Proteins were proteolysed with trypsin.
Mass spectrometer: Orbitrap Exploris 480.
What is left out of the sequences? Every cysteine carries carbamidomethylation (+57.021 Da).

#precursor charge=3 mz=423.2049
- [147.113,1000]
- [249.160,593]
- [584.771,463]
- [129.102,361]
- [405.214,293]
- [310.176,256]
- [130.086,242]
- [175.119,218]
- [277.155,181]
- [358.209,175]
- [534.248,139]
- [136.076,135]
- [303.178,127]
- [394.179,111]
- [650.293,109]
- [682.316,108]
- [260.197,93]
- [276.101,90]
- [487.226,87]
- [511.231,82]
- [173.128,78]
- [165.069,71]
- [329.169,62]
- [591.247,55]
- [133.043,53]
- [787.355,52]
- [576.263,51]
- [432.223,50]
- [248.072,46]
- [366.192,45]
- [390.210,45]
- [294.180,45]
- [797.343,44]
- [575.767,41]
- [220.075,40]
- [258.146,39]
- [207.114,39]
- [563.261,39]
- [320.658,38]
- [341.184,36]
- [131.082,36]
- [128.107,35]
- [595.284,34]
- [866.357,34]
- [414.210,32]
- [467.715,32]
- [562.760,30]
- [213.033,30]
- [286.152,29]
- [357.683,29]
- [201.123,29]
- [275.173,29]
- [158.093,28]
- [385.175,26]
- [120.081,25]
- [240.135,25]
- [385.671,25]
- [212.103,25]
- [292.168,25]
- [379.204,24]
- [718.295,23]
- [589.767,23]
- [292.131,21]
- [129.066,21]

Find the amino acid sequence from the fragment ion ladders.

The neutral mass of the precursor (m/z 423.2049, 3+) is 1266.593 Da.

y ladder (C-terminus first), start = water + proton (19.018):
y1 175.119: +156.101 = R
y2 303.178: +128.059 = Q
y3 432.223: +129.045 = E
y4 595.284: +163.061 = Y
y5 682.316: +87.032 = S
y6 797.343: +115.027 = D
From the final y ion to the whole peptide (MH+): 470.26 = a gap (residues unknown)

The steps fix {470.26}DSYEQR, where a mass stands for residues that they leave open.

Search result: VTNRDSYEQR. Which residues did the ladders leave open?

Gap 470.26 -> VTNR (470.260)
Peptide mass: 1266.595 Da (calculated).

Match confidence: 99%
Fragment assignments: imm Y 136.076, y1-NH3 158.093, a2 173.128, y1 175.119, b2 201.123, y2-NH3 286.152, y2 303.178, y3-H2O 414.210, y3 432.223, int. TNRD 487.226, y8(2+) 534.248, y9-H2O(2+) 575.767, y9-NH3(2+) 576.263, y9(2+) 584.771, y4 595.284, y5 682.316, y6 797.343